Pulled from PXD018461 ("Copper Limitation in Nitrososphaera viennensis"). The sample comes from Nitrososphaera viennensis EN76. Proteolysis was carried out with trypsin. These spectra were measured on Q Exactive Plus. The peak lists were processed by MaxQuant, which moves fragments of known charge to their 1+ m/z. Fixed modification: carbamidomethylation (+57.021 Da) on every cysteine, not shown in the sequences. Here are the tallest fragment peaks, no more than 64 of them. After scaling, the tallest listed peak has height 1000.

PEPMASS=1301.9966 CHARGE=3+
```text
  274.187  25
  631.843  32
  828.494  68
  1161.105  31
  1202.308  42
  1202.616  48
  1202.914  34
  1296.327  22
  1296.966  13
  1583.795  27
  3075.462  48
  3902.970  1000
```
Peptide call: ALDSPHVGHVVREADNAIVVFGEGGDRYDIPKSEVR (60%)
Observed mass: 3902.968 Da
Explained peaks: 274.19: y2, 631.84: y10 2+, 828.49: y7, 1161.11: y21 2+, 1296.33: prec-NH3 3+, 1583.80: b15